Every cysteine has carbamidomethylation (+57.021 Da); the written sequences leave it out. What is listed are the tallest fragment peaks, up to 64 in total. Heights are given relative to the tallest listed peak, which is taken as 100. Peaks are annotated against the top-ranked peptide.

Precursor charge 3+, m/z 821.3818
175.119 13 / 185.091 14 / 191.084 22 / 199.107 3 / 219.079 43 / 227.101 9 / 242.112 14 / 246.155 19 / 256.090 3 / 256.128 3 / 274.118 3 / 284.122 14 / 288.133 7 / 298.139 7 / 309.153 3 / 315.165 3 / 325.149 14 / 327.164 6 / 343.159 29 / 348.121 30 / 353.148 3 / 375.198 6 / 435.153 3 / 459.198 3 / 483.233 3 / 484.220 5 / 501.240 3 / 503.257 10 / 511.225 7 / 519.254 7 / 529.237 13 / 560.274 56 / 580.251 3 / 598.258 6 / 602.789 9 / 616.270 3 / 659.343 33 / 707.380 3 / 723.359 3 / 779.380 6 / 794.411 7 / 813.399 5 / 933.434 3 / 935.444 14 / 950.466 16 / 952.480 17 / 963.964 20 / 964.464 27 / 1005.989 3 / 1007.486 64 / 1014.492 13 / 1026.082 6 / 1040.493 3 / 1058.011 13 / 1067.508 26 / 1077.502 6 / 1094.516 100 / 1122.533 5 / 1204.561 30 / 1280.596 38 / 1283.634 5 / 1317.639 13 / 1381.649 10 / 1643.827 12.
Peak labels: {"y1 +R": 175.12, "y6": 707.38, "y7 +S": 794.41, "y9 +SA": 952.48, "y10 +D": 1067.51, "y11 +H": 1204.56, "y11^2": 602.79, "y12 +L": 1317.64, "y13^2 +Q": 723.36, "y15 +PT": 1643.83, "y17^2 +PE": 935.44, "y18^2 +G": 963.96, "y19^2 +T": 1014.49, "y20^2 +S": 1058.01, "y21^2 +E": 1122.53, "b2 +M[Oxidation]A": 219.08, "b3 +E": 348.12, "b4 +S": 435.15, "y15-H2O^2": 813.40, "y19-NH3^2": 1005.99, "b3-CH4SO": 284.12, "a2": 191.08, "internal TGP": 256.13, "internal PTQ-H2O": 309.15, "internal QVS": 315.17, "internal PTQ": 327.16, "internal STGP": 343.16, "y18^2 isotope": 964.46}
Likeliest peptide: M[Oxidation]AESTGPEPTQLHDSASFAQVSR
Certainty: 99%
Close rivals: -
Modifications: oxidation on M1 | Monoisotopic mass: 2461.1180 Da | Mass error: +2.3 ppm | Intensity explained: 43% | Backbone bonds with an ion: 14 of 22 | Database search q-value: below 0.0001 | Measured neutral mass: 2461.124 Da | Order not shown by the fragments: M1-A2, P7-E8, P9-T10, S15-A16, F18-S22

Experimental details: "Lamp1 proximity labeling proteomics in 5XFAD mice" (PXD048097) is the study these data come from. The sample was taken from Mus musculus. Sample details: treatment: proximity labeling with Lamp1 bait. Enzymatic digestion was performed using trypsin. Fragmentation by HCD; spectra measured on Q Exactive.